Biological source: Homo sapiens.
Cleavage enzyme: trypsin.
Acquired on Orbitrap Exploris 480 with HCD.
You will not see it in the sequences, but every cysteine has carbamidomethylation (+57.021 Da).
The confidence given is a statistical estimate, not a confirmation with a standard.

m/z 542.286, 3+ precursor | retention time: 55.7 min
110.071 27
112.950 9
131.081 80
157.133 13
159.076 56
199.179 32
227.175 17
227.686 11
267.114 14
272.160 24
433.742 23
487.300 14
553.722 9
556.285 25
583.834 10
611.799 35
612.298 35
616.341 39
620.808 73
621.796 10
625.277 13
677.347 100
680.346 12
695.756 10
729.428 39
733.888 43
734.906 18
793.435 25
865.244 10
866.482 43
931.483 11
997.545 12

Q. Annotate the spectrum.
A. y(4) = 487.300, y(5) +E = 616.341, y(6) +I = 729.428, y(7) +H = 866.482, y(7) 2+ = 433.742, y(9) 2+ +NM = 556.285, y(10) 2+ +E = 620.808, y(11) 2+ +L = 677.347, y(12) 2+ +L = 733.888, b(2) +SA = 159.076, b(3) +L = 272.160, y(10)-H2O 2+ = 611.799, y(10)-NH3 2+ = 612.298, a(2) = 131.081, internal LL-CO = 199.179, internal LL = 227.175, imm H = 110.071

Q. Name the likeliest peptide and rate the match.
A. {"SALLENMHIEQLAR": 0.99}

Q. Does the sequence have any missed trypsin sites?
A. No missed sites.

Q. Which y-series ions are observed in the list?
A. y4, y5, y6, y7, y9, y10, y11 and y12.